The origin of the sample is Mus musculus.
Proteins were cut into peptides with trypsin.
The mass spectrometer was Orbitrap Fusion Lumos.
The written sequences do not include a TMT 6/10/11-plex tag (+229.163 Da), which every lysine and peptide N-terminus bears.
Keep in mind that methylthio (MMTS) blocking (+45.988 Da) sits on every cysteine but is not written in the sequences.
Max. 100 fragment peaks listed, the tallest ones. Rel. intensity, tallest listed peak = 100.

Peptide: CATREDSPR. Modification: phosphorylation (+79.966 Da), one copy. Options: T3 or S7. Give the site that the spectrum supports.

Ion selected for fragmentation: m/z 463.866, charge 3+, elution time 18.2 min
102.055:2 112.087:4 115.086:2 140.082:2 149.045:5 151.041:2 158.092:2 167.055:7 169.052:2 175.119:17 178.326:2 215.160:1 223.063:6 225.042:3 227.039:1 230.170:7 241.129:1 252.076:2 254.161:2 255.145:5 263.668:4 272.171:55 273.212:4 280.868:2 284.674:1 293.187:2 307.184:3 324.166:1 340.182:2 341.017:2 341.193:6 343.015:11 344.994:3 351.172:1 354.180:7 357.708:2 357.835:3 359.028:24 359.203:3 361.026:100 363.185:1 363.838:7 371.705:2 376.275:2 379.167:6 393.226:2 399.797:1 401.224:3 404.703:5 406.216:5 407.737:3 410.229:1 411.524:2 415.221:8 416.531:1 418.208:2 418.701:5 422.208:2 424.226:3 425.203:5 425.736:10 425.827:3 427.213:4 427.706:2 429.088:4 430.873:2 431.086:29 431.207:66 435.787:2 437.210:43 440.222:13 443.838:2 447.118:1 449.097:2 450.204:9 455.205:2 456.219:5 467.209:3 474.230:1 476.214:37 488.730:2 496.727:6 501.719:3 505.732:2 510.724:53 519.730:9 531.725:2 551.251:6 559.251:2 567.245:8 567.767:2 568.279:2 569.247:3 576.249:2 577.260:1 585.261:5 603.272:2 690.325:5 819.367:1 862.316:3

Putting the modification on S7 matches b4 2+ at 354.180, b6 2+ at 476.214 and b3 at 551.251; putting it on T3 does not. Site: S7. Peptide: CATREDS(ph)PR.

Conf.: 99%
Fragment matches: precursor-H3PO4 3+ at 431.207, y2 at 272.171, b7-H3PO4 2+ at 510.724, b6 2+ at 476.214, y1 at 175.119, b2 at 450.204, b4 2+ at 354.180, whole tag at 230.170, b3 at 551.251, b1 at 379.167, y3-H3PO4 at 341.193, y5-H3PO4 at 585.261, y4-H3PO4 at 456.219, b5 2+ at 418.701, y2-NH3 at 255.145, b4-NH3 at 690.325, imm R-NH3 at 112.087, b6-H2O 2+ at 467.209, imm E at 102.055, y1-NH3 at 158.092, b8-H3PO4 2+ at 559.251, a2 at 422.208, y2-H2O at 254.161, b5-NH3 at 819.367, a1 at 351.172